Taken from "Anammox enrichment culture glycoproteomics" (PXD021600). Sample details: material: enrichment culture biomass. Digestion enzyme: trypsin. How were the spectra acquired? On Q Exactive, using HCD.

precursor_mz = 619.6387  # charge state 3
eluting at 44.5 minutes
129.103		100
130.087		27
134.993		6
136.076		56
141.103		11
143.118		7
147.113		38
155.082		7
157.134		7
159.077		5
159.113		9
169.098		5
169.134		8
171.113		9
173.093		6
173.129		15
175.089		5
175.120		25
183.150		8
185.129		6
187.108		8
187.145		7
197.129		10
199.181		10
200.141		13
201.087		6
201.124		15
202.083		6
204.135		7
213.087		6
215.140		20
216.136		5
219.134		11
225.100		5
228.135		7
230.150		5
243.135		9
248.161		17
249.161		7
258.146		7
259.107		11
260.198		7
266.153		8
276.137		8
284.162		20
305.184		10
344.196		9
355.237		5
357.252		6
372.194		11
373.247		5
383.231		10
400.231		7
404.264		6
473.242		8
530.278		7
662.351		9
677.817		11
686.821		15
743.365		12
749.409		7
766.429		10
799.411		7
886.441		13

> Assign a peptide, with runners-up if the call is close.
GSNLIEEDLSHEETRK, 98%

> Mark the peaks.
y1 147.113 | y3 404.264 | y5 662.351 | y6 799.411 | y7 886.441 | y11++ 686.821 | b3 259.107 | b4 372.194 | b7 743.365 | y1-H2O 129.103 | y1-NH3 130.087 | y11-H2O++ 677.817 | a4 344.196

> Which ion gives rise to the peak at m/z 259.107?
m/z 259.107 is assigned as b3, that is, the first 3 residues (GSN), charge 1+.

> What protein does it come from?
Pre-heme d1 synthase (moaA, Q1Q045, Kuenenia stuttgartiensis), residues 220 to 235.

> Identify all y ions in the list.
y1, y3, y5, y6, y7 and y11.

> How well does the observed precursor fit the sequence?
The error is +1.7 ppm relative to the theoretical m/z of 619.6377.